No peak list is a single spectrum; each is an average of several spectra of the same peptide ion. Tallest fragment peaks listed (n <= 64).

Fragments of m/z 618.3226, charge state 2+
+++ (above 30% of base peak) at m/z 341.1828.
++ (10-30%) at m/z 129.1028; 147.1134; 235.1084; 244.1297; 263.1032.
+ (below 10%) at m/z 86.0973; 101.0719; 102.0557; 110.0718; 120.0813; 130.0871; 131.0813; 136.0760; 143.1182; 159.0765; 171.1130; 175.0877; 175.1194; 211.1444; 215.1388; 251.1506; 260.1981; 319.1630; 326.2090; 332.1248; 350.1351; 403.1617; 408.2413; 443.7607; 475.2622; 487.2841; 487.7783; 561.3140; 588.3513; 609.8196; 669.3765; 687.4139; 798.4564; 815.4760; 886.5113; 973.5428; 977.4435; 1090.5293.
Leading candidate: DFSAQVLRGDK
Match probability: 99%
Competing matches: none found
Molecular formula: C53H86N16O18; Calculated mass: 1234.6306 Da; Cleavages seen: 8 of 10; From protein: ATP-binding protein Uup (uup, P43672); Residues: 337-347
Fragment assignments: 147.1134 is y1, 319.1630 is y3, 475.2622 is y4, 588.3513 is y5, 687.4139 is y6, 815.4760 is y7, 408.2413 is y7++, 886.5113 is y8, 443.7607 is y8++, 973.5428 is y9, 263.1032 is b2, 350.1351 is b3, 129.1028 is y1-H2O, 130.0871 is y1-NH3, 244.1297 is y2-H2O, 798.4564 is y7-NH3, 332.1248 is b3-H2O, 403.1617 is b4-H2O, 235.1084 is a2, 131.0813 is internal SA-CO, 159.0765 is internal SA, 86.0973 is immonium L/I, 101.0719 is immonium Q, 120.0813 is immonium F

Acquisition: The sample derives from Escherichia coli. For these spectra the fragmentation method was HCD.